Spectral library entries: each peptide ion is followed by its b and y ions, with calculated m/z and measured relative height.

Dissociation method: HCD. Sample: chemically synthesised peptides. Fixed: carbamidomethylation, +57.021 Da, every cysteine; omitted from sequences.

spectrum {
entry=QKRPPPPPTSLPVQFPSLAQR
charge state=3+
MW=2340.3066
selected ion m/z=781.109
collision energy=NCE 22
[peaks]
175.119 | 6 y1; 401.240 | 5 b7 2+; 543.806 | 21 b10 2+;
571.819 | 94 y10 2+; 600.348 | 100 b11 2+; 628.362 | 7 y11 2+;
648.875 | 11 b12 2+; 671.383 | 40 y6; 698.409 | 17 b13 2+;
762.438 | 19 b14 2+; 818.452 | 28 y7; 819.454 | 11 y15 2+;
835.972 | 39 b15 2+; 946.510 | 18 y8; 1045.579 | 6 y9;
1142.632 | 82 y10; 1199.690 | 34 b11
}

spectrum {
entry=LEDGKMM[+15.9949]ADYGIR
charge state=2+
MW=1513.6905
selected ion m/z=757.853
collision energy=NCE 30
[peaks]
175.119 | 28 y1; 243.134 | 26 b2; 345.224 | 11 y3;
358.161 | 12 b3; 415.182 | 12 b4; 508.288 | 100 y4;
543.277 | 15 b5; 550.765 | 13 y9 2+; 579.276 | 56 y10 2+;
623.315 | 13 y5; 636.789 | 62 y11 2+; 674.318 | 29 b6;
694.352 | 46 y6; 701.310 | 33 y12 2+; 821.353 | 5 b7;
841.387 | 36 y7; 972.428 | 81 y8; 1007.417 | 20 b9;
1100.523 | 5 y9; 1157.544 | 7 y10; 1272.571 | 20 y11
}

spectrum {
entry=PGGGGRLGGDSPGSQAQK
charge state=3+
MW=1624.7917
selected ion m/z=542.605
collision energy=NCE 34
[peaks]
147.113 | 13 y1; 155.081 | 9 b2; 275.171 | 5 y2;
346.208 | 5 y3; 358.190 | 7 y7 2+; 412.704 | 8 b10 2+;
456.220 | 7 b11 2+; 516.241 | 5 y11 2+; 533.257 | 9 b13 2+;
576.773 | 6 b14 2+; 618.321 | 6 y6; 640.803 | 8 b15 2+;
676.321 | 4 b16 2+; 707.855 | 5 y15 2+; 715.373 | 7 y7;
736.366 | 27 y16 2+; 764.877 | 100 y17 2+; 802.405 | 11 y8;
824.401 | 5 b10; 911.433 | 7 b11
}

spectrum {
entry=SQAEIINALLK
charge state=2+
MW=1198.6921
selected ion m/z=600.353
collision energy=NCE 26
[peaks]
147.113 | 5 y1; 216.098 | 90 b2; 260.197 | 6 y2;
287.135 | 26 b3; 373.281 | 3 y3; 392.768 | 1 y7 2+;
416.178 | 17 b4; 444.318 | 3 y4; 457.289 | 1 y8 2+;
492.808 | 1 y9 2+; 529.262 | 8 b5; 556.837 | 2 y10 2+;
558.361 | 15 y5; 642.346 | 2 b6; 671.445 | 38 y6;
756.389 | 1 b7; 784.529 | 32 y7; 827.426 | 2 b8;
913.572 | 35 y8; 940.510 | 2 b9; 984.609 | 100 y9;
1053.594 | 1 b10
}

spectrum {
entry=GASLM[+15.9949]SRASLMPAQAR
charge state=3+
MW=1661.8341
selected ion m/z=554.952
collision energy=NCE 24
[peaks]
129.066 | 13 b2; 175.119 | 7 y1; 216.098 | 5 b3;
271.656 | 27 y5 2+; 329.182 | 3 b4; 445.252 | 5 y4;
476.217 | 4 b5; 495.755 | 10 b10 2+; 542.305 | 100 y5;
561.276 | 11 b11 2+; 594.319 | 13 y11 2+; 645.321 | 5 b13 2+;
667.837 | 50 y12 2+; 673.345 | 15 y6; 719.350 | 12 b7;
724.379 | 16 y13 2+; 767.895 | 29 y14 2+; 790.388 | 4 b8;
877.420 | 7 b9; 990.504 | 13 b10; 1121.544 | 5 b11
}

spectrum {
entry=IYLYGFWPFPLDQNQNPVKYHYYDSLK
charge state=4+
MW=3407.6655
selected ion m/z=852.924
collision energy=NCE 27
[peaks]
147.113 | 2 y1; 260.197 | 1 y2; 277.155 | 100 b2;
347.229 | 8 y3; 390.239 | 36 b3; 462.256 | 2 y4;
553.302 | 4 b4; 590.293 | 1 y14 3+; 610.324 | 3 b5;
625.319 | 3 y5; 632.979 | 1 y15 3+; 658.338 | 1 y10 2+;
671.322 | 2 y16 3+; 706.864 | 4 y11 2+; 741.367 | 46 y18 3+;
757.392 | 10 b6; 763.886 | 3 y12 2+; 788.383 | 4 y6;
790.390 | 7 y19 3+; 822.741 | 57 y20 3+; 827.915 | 1 y13 2+;
884.768 | 39 y21 3+; 925.441 | 5 y7; 933.790 | 2 y22 3+;
943.471 | 15 b7; 948.966 | 7 y15 2+; 952.798 | 3 y23 3+;
1006.479 | 13 y16 2+; 1007.152 | 6 y24 3+; 1040.524 | 3 b8;
1044.847 | 3 y25 3+; 1063.021 | 6 y17 2+; 1088.505 | 3 y8;
1111.547 | 67 y18 2+; 1185.082 | 10 y19 2+; 1187.592 | 2 b9;
1233.608 | 70 y20 2+; 1326.648 | 6 y21 2+; 1412.721 | 2 y11;
1428.693 | 2 y23 2+
}

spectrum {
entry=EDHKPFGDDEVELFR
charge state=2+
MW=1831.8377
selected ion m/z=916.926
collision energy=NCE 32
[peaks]
175.119 | 7 y1; 245.077 | 1 b2; 322.187 | 2 y2;
382.136 | 28 b3; 435.271 | 5 y3; 510.231 | 21 b4;
564.314 | 2 y4; 607.283 | 1 b5; 662.314 | 2 y11 2+;
663.382 | 4 y5; 726.362 | 6 y12 2+; 754.352 | 1 b6;
792.425 | 9 y6; 794.891 | 6 y13 2+; 852.405 | 1 y14 2+;
907.452 | 9 y7; 926.400 | 1 b8; 1022.479 | 2 y8;
1079.500 | 7 y9; 1226.569 | 6 y10; 1323.622 | 100 y11;
1451.717 | 5 y12
}

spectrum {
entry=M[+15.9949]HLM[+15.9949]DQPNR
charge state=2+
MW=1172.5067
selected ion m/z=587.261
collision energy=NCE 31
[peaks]
175.119 | 16 y1; 285.102 | 97 b2; 289.162 | 2 y2;
386.215 | 56 y3; 398.186 | 45 b3; 445.213 | 2 y7 2+;
513.743 | 60 y8 2+; 514.273 | 100 y4; 545.221 | 6 b4;
629.300 | 34 y5; 660.248 | 19 b5; 776.336 | 59 y6;
788.307 | 11 b6; 889.420 | 98 y7; 999.402 | 1 b8;
1026.479 | 9 y8
}

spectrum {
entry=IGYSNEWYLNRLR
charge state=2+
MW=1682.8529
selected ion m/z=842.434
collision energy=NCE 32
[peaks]
175.119 | 100 y1; 334.176 | 24 b3; 510.791 | 73 y7 2+;
558.347 | 27 y4; 632.333 | 40 y9 2+; 675.849 | 30 y10 2+;
785.892 | 24 y12 2+; 1020.574 | 30 y7; 1396.664 | 32 b11;
1509.749 | 36 b12
}

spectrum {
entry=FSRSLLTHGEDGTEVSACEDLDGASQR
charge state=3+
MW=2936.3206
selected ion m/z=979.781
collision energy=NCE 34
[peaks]
175.119 | 53 y1; 471.761 | 9 b8 2+; 478.241 | 9 b4;
518.268 | 100 y5; 564.793 | 23 b10 2+; 591.325 | 14 b5;
622.307 | 33 b11 2+; 633.295 | 20 y6; 650.818 | 28 b12 2+;
701.341 | 9 b13 2+; 704.409 | 38 b6; 746.379 | 38 y7;
765.863 | 31 b14 2+; 805.457 | 34 b7; 861.406 | 16 y8;
894.432 | 10 b17 2+; 942.516 | 17 b8; 974.447 | 9 b18 2+;
990.449 | 16 y9; 1150.479 | 32 y10; 1221.516 | 24 y11;
1243.607 | 15 b11; 1274.566 | 13 b24 2+; 1308.548 | 41 y12;
1407.617 | 15 y13
}

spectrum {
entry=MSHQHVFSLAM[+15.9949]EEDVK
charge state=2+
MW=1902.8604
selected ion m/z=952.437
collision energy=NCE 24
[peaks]
246.181 | 46 y2; 484.197 | 48 b4; 621.256 | 24 b5;
720.325 | 42 b6; 829.851 | 100 b14 2+; 837.366 | 18 y7;
843.401 | 57 y14 2+; 867.393 | 32 b7; 879.385 | 59 b15 2+;
1037.482 | 35 y9; 1067.509 | 19 b9; 1184.550 | 59 y10;
1283.619 | 58 y11; 1420.678 | 51 y12; 1543.667 | 20 b13;
1658.694 | 36 b14
}